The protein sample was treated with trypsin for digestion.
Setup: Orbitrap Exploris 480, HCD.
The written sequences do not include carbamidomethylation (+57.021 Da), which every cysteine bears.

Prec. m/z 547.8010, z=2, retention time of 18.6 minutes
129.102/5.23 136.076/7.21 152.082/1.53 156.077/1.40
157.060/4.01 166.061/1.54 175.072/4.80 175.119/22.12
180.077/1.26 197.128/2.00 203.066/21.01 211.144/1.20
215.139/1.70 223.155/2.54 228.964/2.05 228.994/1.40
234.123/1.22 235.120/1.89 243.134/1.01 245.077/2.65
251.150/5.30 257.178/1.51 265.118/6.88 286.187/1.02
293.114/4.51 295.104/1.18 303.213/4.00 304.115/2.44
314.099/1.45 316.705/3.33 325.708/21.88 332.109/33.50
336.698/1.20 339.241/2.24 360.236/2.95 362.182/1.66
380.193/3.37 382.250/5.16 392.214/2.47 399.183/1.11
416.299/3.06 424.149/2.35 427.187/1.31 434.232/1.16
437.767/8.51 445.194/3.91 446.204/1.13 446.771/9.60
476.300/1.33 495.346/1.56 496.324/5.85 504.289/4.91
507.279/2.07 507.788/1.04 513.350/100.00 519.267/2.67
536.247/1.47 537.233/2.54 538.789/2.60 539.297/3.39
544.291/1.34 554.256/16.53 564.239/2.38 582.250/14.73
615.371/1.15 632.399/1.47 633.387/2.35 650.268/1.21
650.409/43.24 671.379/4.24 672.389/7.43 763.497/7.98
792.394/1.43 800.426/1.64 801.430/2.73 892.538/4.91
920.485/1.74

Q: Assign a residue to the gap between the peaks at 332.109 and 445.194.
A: Gap 113.085: leucine or isoleucine (L/I), residue mass 113.084.

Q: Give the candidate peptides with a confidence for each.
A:
#1 SDELHPLKR 99%

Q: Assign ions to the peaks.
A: {"a2": 175.072, "y1": 175.119, "b2": 203.066, "PL internal": 211.144, "EL-CO internal": 215.139, "LH-CO internal": 223.155, "HP internal": 235.120, "EL internal": 243.134, "DE internal": 245.077, "LH internal": 251.150, "y4++": 257.178, "y2-NH3": 286.187, "y2": 303.213, "a3": 304.115, "b3-H2O": 314.099, "y5++": 325.708, "b3": 332.109, "PLK internal": 339.241, "ELH-H2O internal": 362.182, "ELH internal": 380.193, "y6++": 382.250, "y3": 416.299, "b4-H2O": 427.187, "y7-H2O++": 437.767, "b4": 445.194, "y7++": 446.771, "HPLK internal": 476.300, "y4-NH3": 496.324, "y8++": 504.289, "y4": 513.350, "prec-H2O++": 538.789, "a5": 554.256, "b5-H2O": 564.239, "b5": 582.250, "y5-NH3": 633.387, "y5": 650.409, "y6": 763.497, "b7": 792.394, "y7": 892.538, "b8": 920.485}

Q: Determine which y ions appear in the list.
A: y1, y2, y3, y4, y5, y6, y7 and y8.

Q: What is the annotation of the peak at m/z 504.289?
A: The peak at m/z 504.289 is assigned to y8++, which represents the last 8 residues (DELHPLKR), charge 2+.

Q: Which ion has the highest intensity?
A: The peak at m/z 513.350 comes from y4, that is, the last 4 residues (PLKR), charge 1+.

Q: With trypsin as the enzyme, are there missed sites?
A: 1; cleavage was missed after K8.